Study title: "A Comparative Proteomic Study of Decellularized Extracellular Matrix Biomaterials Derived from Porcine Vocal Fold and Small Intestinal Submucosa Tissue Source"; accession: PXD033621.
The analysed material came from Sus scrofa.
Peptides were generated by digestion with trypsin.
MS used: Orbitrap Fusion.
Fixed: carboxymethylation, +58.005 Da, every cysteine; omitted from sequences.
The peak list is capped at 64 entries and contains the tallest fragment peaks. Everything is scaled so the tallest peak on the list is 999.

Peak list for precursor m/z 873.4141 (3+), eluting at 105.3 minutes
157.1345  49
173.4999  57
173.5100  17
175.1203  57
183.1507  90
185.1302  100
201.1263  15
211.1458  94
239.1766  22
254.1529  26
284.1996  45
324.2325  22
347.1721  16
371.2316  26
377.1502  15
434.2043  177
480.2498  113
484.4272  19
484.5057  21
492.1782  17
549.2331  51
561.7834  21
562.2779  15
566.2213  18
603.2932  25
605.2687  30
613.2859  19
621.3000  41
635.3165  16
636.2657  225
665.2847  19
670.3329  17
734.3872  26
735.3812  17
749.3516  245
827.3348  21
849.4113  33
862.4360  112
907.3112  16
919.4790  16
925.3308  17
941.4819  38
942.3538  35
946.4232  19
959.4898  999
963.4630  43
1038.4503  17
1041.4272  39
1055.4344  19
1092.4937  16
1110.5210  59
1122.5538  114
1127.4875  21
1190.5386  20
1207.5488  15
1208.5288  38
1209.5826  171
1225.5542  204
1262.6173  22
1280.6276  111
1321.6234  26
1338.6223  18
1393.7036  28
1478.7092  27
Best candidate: ALVSSM[+31.9898]LDNFDIASYPLISDSGDR (90%)
Calculated monoisotopic mass: 2617.2218 Da; Mass error: -0.5 ppm; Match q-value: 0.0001
Peaks accounted for: {"175.1203": "y1 +R", "347.1721": "y3 +GD", "434.2043": "y4 +S", "549.2331": "y5 +D", "636.2657": "y6 +S", "749.3516": "y7 +I", "862.4360": "y8 +L", "959.4898": "y9 +P", "480.2498": "y9++", "1122.5538": "y10 +Y", "561.7834": "y10++", "1209.5826": "y11 +S", "1280.6276": "y12 +A", "1393.7036": "y13 +I", "185.1302": "b2 +AL", "284.1996": "b3 +V", "371.2316": "b4 +S", "621.3000": "b6 +SM[+31.9898]", "734.3872": "b7 +L", "849.4113": "b8 +D", "963.4630": "b9 +N", "1110.5210": "b10 +F", "1225.5542": "b11 +D", "1338.6223": "b12 +I", "941.4819": "y9-H2O", "1262.6173": "y12-H2O", "603.2932": "b6-H2O", "946.4232": "b9-NH3", "1207.5488": "b11-H2O", "1208.5288": "b11-NH3", "1321.6234": "b12-NH3", "1478.7092": "b14-H2O", "157.1345": "a2", "183.1507": "PL-CO internal", "201.1263": "IS internal", "211.1458": "PL internal", "324.2325": "PLI internal", "377.1502": "DNF internal", "492.1782": "DNFD internal"}